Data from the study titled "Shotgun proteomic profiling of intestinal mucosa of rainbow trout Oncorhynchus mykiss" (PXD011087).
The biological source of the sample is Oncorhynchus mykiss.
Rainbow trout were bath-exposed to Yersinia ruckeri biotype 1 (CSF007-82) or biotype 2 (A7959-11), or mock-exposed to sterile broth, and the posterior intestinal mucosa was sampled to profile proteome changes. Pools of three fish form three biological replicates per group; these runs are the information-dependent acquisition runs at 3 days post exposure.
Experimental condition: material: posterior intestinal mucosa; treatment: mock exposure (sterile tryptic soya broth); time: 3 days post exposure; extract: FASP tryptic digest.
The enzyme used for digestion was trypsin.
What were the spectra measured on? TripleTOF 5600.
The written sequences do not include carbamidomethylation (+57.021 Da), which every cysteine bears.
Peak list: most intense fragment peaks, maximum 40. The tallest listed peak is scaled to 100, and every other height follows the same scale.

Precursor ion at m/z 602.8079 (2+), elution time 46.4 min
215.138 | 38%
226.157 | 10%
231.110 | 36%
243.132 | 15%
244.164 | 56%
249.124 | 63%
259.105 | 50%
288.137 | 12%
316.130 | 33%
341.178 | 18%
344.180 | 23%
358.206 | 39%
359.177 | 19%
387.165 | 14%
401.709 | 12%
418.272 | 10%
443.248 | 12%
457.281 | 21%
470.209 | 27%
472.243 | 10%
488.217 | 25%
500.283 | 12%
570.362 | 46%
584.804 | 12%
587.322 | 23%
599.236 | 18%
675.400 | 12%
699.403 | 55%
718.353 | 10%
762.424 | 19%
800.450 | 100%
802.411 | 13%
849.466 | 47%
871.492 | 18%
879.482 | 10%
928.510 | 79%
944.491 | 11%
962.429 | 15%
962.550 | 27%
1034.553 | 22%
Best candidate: EFGATELVNPK
Conf.: 0.90
Modified residues: none | Elemental formula: C54H85N13O18 | Precursor error: -10.2 ppm | Cleavages seen: 8 of 10 | Precursor neutral mass: 1203.601 Da
Fragment assignments:
215.138 | 38% [internal EL-CO]
226.157 | 10% [y2-H2O]
231.110 | 36% [?]
243.132 | 15% [internal EL]
244.164 | 56% [y2]
249.124 | 63% [a2]
259.105 | 50% [b2-H2O]
288.137 | 12% [?]
316.130 | 33% [b3-H2O]
341.178 | 18% [y3-NH3]
344.180 | 23% [internal TEL]
358.206 | 39% [y3]
359.177 | 19% [?]
387.165 | 14% [b4-H2O]
401.709 | 12% [?]
418.272 | 10% [?]
443.248 | 12% [internal TELV]
457.281 | 21% [y4]
470.209 | 27% [?]
472.243 | 10% [?]
488.217 | 25% [b5-H2O]
500.283 | 12% [?]
570.362 | 46% [y5]
584.804 | 12% [?]
587.322 | 23% [?]
599.236 | 18% [?]
675.400 | 12% [?]
699.403 | 55% [y6]
718.353 | 10% [?]
762.424 | 19% [?]
800.450 | 100% [y7]
802.411 | 13% [?]
849.466 | 47% [?]
871.492 | 18% [y8]
879.482 | 10% [?]
928.510 | 79% [y9]
944.491 | 11% [?]
962.429 | 15% [?]
962.550 | 27% [?]
1034.553 | 22% [?]